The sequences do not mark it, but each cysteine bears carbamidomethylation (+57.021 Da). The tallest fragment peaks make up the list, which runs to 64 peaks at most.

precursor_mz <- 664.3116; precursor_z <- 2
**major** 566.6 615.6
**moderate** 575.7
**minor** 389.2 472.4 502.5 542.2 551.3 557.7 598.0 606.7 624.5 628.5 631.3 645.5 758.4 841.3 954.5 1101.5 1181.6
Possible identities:
* HLS(ph)RALT(ph)LEK	confident, 99%
Monoisotopic mass: 1326.6098 Da
Precursor error: -0.9 ppm
Share of listed intensity explained: 61%
Backbone bonds with an ion: 3 of 9
Protein match: Serine/threonine-protein kinase 52 (CBC2, Q9FGB1)
Observed mass: 1326.609 Da
Order not fixed by the main ion series: H1-L6, L8-E9
Marked peaks: 389.2 y3 +LEK | 758.4 b6 | 1181.6 b9 +T(ph)LE | 472.4 y4-H3PO4 | 841.3 b7-H3PO4 | 954.5 b8-H3PO4 | 615.6 precursor-H3PO4 2+

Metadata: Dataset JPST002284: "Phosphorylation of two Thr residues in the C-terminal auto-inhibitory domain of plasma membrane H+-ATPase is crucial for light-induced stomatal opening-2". The sample analysed here came from Arabidopsis thaliana. Digestion enzyme: trypsin. Acquisition was done on LTQ Orbitrap. Fragments were measured at unit resolution, so match them within 0.5 m/z.